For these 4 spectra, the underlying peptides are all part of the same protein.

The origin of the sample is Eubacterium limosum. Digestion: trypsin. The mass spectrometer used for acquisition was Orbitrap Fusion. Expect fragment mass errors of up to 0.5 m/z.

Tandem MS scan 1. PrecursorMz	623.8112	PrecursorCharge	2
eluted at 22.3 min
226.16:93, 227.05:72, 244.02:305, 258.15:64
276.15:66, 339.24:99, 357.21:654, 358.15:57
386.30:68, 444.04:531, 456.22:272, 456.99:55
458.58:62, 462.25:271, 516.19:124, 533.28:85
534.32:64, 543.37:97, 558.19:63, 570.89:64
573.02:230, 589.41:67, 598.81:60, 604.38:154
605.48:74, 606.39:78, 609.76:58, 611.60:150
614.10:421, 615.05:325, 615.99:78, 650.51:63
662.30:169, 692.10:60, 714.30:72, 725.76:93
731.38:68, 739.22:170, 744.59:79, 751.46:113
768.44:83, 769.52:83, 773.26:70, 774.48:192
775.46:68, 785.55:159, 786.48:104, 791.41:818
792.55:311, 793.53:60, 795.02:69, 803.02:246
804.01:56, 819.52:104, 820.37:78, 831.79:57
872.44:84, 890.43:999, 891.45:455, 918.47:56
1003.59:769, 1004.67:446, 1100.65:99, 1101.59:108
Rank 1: NEIVEEASVEK
Probability correct: 99%
Peak labels: {"y8": 890.43, "y7": 791.41, "y9": 1003.59, "b3": 357.21, "y8 iso1": 891.45, "y9 iso1": 1004.67, "y7 iso1": 792.55, "b2": 244.02, "b4": 456.22, "y4": 462.25, "y6": 662.30, "y5-NH3": 516.19, "b10": 1100.65, "b3-H2O": 339.24, "b2-H2O": 226.16, "y5": 533.28, "b8": 872.44, "b7-NH3": 768.44, "b6": 714.30, "y7-H2O": 773.26, "y2": 276.15}

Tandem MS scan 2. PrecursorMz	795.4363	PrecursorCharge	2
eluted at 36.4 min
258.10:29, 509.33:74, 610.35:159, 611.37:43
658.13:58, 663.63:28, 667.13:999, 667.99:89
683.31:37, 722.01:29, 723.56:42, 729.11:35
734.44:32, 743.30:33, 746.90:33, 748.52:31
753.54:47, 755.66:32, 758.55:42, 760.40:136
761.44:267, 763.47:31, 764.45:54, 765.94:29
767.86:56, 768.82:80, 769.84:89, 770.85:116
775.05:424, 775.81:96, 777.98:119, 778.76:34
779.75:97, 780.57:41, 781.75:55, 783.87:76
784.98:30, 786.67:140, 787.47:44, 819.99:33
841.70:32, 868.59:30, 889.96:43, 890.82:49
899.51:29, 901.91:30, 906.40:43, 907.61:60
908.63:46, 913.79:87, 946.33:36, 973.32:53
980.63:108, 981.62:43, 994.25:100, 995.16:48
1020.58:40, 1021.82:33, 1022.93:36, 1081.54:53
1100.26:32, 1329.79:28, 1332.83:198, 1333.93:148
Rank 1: AWPSQILAITFTNK
Probability correct: 99%
Peak labels: {"y12++": 667.13, "y12": 1332.83, "y5": 610.35, "y12 iso1": 1333.93, "precursor-H2O++": 786.67, "y13++": 760.40, "b9": 980.63, "y4": 509.33, "y8": 907.61, "b10": 1081.54, "b9 iso1": 981.62, "y5 iso1": 611.37, "y6": 723.56, "y9": 1020.58, "b6": 683.31, "b2": 258.10, "b12": 1329.79}

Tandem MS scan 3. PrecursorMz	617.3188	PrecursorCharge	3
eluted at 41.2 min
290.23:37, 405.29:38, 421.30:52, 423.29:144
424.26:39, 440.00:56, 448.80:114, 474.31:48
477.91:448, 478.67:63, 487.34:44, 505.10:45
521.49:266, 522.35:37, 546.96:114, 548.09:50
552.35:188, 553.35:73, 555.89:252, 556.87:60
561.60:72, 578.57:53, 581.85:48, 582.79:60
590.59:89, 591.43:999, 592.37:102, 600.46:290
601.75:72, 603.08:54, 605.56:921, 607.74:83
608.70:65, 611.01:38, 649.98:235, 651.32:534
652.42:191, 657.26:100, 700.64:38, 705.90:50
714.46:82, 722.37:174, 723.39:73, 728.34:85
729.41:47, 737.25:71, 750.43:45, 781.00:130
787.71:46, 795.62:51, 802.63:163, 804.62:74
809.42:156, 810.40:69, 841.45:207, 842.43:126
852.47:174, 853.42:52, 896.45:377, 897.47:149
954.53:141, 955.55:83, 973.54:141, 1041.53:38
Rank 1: IENLEELISSAVEFEK
Probability correct: 99%
Peak labels: {"b11-H2O++": 591.43, "y5": 651.32, "b8++": 477.91, "y8": 896.45, "b11++": 600.46, "b9++": 521.49, "b10-H2O++": 555.89, "b12++": 649.98, "b7": 841.45, "y5 iso1": 652.42, "y4": 552.35, "b15++": 852.47, "y6": 722.37, "y7": 809.42, "y8 iso1": 897.47, "y3": 423.29, "b8": 954.53, "b7 iso1": 842.43, "y8++": 448.80, "b6": 728.34, "b8 iso1": 955.55, "b13++": 714.46, "y14++": 804.62, "y6 iso1": 723.39, "y4 iso1": 553.35, "y7 iso1": 810.40, "b6 iso1": 729.41, "y3 iso1": 424.26, "b9": 1041.53}

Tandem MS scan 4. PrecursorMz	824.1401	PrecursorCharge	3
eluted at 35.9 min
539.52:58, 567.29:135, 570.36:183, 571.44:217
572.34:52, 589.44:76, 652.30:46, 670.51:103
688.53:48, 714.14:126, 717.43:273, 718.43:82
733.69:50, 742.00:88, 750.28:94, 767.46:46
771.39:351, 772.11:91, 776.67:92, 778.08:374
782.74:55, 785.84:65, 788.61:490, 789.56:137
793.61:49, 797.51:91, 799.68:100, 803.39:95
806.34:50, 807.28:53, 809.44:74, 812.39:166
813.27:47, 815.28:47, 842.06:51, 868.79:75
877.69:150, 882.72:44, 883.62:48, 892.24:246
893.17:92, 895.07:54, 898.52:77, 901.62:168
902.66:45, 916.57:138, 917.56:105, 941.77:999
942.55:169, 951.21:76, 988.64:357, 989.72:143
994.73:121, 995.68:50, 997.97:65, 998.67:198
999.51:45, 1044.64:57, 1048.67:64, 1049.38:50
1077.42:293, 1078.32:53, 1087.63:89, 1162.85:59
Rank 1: FGIGTIVEVKPNQVSIAFPGVGIK
Probability correct: 99%
Peak labels: {"y18++": 941.77, "y8": 788.61, "y15++": 778.08, "y10": 988.64, "y21++ or b21++": 1077.42, "y7": 717.43, "y17++": 892.24, "b11++ or b6-H2O": 571.44, "y6": 570.36, "y9": 901.62, "b17++": 877.69, "y10 iso1": 989.72, "b9": 916.57, "y8 iso1": 789.56, "y14++": 714.14, "b7-H2O": 670.51, "b15-H2O++": 776.67, "y11": 1087.63, "b14++": 742.00, "y7 iso1": 718.43, "b9-H2O": 898.52, "b18++": 951.21, "b6": 589.44, "y20++": 1048.67, "b10": 1044.64, "b16++": 842.06, "b7": 688.53, "y9 iso1": 902.66}

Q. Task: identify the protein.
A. ATP-dependent DNA helicase (pcrA, A0AAC9QUP8).

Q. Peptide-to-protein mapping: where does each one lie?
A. AWPSQILAITFTNK (49-62), IENLEELISSAVEFEK (506-521), NEIVEEASVEK (648-658), FGIGTIVEVKPNQVSIAFPGVGIK (701-724).

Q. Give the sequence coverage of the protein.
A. The covered part amounts to 65 of 734 residues (9%).